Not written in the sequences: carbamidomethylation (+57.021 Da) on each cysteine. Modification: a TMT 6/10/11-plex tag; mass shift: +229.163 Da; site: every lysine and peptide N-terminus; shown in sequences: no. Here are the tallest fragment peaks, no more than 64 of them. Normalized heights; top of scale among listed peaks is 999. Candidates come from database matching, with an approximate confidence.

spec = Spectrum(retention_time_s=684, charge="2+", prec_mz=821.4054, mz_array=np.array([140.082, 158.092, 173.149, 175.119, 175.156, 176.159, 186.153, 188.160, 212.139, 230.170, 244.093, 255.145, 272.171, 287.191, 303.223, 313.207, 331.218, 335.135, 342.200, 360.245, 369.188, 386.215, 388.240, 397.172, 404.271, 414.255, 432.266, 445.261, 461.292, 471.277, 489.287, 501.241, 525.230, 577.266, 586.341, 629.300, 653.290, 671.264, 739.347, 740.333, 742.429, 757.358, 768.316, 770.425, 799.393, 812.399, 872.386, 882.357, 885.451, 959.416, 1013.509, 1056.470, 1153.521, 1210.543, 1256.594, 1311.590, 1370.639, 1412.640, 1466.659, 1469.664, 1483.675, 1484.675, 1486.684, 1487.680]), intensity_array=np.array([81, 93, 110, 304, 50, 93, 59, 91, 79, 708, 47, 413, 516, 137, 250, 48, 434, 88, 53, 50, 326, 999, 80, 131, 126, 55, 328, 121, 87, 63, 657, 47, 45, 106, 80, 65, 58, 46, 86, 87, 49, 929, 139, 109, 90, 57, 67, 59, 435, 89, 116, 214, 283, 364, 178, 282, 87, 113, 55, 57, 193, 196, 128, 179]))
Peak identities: y3 = 386.215, y6 = 757.358, intact tag = 230.170, b3 = 489.287, y2 = 272.171, b7 = 885.451, b1 = 331.218, y2-NH3 = 255.145, y11 = 1210.543, b2 = 432.266, y3-NH3 = 369.188, y1 = 175.119, y10 = 1153.521, y12 = 1311.590, a1 = 303.223, y9 = 1056.470, b10 = 1256.594, int PPSD = 397.172, a2 = 404.271, b8 = 1013.509, b6 = 770.425, y10++ = 577.266, y1-NH3 = 158.092, y8 = 959.416, y6-NH3 = 740.333, a3 = 461.292, b11 = 1370.639, y6-H2O = 739.347, b4 = 586.341, y7 = 872.386, y5 = 629.300, b3-H2O = 471.277, int PPSDQQ = 653.290, precursor-H2O++ = 812.399, b2-H2O = 414.255, a6 = 742.429, int DQ = 244.093, y4 = 501.241, int PSDQQD = 671.264, int PPSDQ = 525.230
Peptide matches: {"TTGPPSDQQDNPR": "99%"}
Mods: only the fixed ones; Formula: C64[13C]4H109N20[15N]O26; Calculated mass: 1640.7957 Da; Error: +0.3 ppm; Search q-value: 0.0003; Protein match: Neuferricin (Cyb5d2, Q6AY62); Neutral mass: 1640.796 Da

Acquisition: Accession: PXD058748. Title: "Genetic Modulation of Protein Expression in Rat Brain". Species sampled: Rattus norvegicus. Experimental condition: material: whole brain. The digestion used trypsin. Instrument used: Orbitrap Fusion. Fragmentation used: HCD.